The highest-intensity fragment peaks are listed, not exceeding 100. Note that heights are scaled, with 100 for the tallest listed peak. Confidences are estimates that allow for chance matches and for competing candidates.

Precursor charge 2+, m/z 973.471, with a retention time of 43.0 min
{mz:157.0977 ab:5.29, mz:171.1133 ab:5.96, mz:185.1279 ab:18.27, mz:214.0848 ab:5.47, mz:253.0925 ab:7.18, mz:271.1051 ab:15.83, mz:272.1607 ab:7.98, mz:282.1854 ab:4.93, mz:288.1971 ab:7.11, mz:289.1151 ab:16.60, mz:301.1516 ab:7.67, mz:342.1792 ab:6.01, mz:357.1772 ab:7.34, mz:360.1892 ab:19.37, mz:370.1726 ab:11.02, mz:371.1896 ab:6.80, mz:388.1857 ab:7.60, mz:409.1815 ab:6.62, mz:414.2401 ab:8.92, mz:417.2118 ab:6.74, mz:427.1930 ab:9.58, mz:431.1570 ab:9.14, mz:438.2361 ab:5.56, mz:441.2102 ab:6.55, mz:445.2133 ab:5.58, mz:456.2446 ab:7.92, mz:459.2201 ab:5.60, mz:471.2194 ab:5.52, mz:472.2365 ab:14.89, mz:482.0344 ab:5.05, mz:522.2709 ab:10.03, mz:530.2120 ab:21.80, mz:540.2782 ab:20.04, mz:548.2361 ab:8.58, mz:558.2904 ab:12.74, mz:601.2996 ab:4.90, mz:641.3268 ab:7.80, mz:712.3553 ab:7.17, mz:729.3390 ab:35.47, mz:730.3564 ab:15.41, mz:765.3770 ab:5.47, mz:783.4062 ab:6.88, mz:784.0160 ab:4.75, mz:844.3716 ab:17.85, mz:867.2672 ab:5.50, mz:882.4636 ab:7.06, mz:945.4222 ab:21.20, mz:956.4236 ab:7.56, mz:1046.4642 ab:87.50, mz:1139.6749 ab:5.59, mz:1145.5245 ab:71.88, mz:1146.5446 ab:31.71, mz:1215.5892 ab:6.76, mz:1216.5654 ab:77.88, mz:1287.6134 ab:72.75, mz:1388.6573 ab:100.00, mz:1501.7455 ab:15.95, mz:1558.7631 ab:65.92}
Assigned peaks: 185.13 y1, 371.19 y3, 472.24 y4, 729.34 y6, 844.37 y7, 945.42 y8, 1046.46 y9, 1145.52 y10, 1216.57 y11, 1287.61 y12, 1388.66 y13, 1501.75 y14, 1558.76 y15, 289.12 b4, 388.19 b5, 558.29 b7, 214.08 b3-H2O, 271.11 b4-H2O, 370.17 b5-H2O, 427.19 b6-H2O, 540.28 b7-H2O, 641.33 b8-H2O, 712.36 b9-H2O, 783.41 b10-H2O, 882.46 b11-H2O, 360.19 a5, 157.10 int. GV, 171.11 int. GL, 272.16 int. GLT, 301.15 int. SGVG
ID: GSSGVGLTAAVTTDQETGER(+10.01)
Estimated probability: 99%
Competing matches: none found
Elemental formula: C71[13C]6H130N20[15N]4O34 | Theoretical neutral mass: 1944.9264 Da | From protein: DNA replication licensing factor MCM3 (MCM3, P25205) | Protein positions: 372-391 | Neutral mass: 1944.927 Da

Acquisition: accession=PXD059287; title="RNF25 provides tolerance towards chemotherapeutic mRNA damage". Derived from Homo sapiens. The study asks how cells tolerate RNA damage caused by the chemotherapeutic nucleoside analogue azacytidine, and identifies RNF25 as a resistance factor and GCN1/GCN2 as mediators of the integrated stress response. Triple-SILAC-labelled HAP1 cells of different genotypes (control AAVS, RNF25, GCN1 or GCN2 knockout) were treated with cytidine or azacytidine for 4 hours. Labels were pooled, and ubiquitylome (diGly) and phosphoproteome enrichments were analysed. The protease used was trypsin. The measurements used Q Exactive Plus as the mass spectrometer and HCD for fragmentation.